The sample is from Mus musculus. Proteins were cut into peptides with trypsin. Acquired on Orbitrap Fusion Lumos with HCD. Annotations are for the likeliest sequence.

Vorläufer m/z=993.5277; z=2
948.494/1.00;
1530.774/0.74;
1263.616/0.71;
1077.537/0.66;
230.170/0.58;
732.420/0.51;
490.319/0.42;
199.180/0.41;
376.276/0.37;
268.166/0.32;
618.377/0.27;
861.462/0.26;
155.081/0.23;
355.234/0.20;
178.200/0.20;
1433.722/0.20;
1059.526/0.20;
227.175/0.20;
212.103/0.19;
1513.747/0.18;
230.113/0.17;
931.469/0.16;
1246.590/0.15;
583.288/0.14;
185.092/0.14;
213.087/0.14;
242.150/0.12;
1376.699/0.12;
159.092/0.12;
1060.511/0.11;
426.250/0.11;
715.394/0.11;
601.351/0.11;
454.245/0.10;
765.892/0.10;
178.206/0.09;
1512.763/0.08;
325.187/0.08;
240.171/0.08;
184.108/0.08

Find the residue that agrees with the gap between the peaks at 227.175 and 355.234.
The gap equals 128.059 and corresponds to glutamine (Q), which has a residue mass of 128.059.

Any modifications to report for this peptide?
Modified: yes (a TMT 6/10/11-plex tag on K15).

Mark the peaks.
y1 +K[+229.1629] = 376.276, y2 +N = 490.319, y3 +Q = 618.377, y4 +N = 732.420, y5 +E = 861.462, y6 +S = 948.494, y7 +E = 1077.537, y8 +W = 1263.616, y9 +L = 1376.699, y10 +G = 1433.722, y11 +P = 1530.774, y11 2+ = 765.892, b2 +II = 227.175, b3 +Q = 355.234, y3-NH3 = 601.351, y4-NH3 = 715.394, y6-NH3 = 931.469, y7-H2O = 1059.526, y7-NH3 = 1060.511, y8-NH3 = 1246.590, y11-H2O = 1512.763, y11-NH3 = 1513.747, a2 = 199.180, int PG = 155.081, int QT-H2O = 212.103, int QT = 230.113, int IQ = 242.150, int PGL = 268.166, int PGLW = 454.245, int PGLWE = 583.288, immonium W = 159.092, whole tag = 230.170

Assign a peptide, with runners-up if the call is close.
IIQTPGLWESENQNK[+229.1629]
Assignment confidence: 0.99

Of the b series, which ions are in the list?
b2 and b3.

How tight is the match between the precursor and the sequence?
Expected m/z 993.5283; deviation -0.6 ppm.

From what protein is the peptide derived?
Ras-related protein Rab-18 (Rab18, P35293), residues 169 to 183.

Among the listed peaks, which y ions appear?
y1, y2, y3, y4, y5, y6, y7, y8, y9, y10 and y11.